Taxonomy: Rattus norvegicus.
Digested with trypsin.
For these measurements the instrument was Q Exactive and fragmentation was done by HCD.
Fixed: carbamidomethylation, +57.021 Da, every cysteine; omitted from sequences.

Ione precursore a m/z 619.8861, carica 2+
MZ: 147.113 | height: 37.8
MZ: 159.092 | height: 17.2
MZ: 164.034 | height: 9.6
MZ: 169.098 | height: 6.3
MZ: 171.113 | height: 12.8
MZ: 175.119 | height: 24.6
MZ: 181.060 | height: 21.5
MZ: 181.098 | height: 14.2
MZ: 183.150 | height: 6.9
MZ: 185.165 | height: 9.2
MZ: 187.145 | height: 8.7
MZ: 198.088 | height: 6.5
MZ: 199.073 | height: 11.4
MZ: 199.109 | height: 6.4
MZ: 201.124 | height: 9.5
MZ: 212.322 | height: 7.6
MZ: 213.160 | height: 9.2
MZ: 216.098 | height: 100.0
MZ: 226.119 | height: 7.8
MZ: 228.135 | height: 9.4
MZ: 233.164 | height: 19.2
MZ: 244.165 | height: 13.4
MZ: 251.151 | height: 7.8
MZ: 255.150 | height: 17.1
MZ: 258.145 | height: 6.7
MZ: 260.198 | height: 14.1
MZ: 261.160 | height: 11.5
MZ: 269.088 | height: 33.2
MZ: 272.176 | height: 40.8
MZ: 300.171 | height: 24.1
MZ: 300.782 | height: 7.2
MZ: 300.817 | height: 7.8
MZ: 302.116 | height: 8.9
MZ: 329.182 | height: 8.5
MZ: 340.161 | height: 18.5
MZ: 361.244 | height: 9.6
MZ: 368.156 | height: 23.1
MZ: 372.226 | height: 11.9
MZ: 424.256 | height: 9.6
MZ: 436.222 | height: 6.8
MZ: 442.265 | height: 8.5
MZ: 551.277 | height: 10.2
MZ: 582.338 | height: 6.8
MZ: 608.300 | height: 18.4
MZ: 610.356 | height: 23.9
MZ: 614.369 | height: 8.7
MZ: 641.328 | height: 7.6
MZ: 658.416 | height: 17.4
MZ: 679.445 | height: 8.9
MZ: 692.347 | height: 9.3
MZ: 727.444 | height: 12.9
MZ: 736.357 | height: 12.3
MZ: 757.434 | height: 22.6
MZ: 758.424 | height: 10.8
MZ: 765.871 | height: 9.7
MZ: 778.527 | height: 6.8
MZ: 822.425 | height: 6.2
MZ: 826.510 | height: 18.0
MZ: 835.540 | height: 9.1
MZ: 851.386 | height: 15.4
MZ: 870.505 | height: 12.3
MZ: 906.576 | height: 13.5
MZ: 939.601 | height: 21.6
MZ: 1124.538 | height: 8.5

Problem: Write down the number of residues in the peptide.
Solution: Peptide length = 10 residues.

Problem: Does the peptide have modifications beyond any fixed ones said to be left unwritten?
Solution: No, none.

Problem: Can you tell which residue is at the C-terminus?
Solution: Lysine (K).

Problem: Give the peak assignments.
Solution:
147.113	y1
372.226	y3
614.369	y5
727.444	y6
826.510	y7
939.601	y8
300.171	b2
258.145	y2-NH3
272.176	a2
159.092	immonium W

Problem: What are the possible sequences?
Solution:
  WLIVINKPQK (99%)

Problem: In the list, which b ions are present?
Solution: b2.

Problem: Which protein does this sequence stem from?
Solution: Integral membrane transport protein UST4r (Ust4r, A0A8I6ANT8), residues 285 to 294.

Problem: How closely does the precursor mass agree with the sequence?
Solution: The theoretical value, m/z 619.8846, yields a relative error of +2.4 ppm.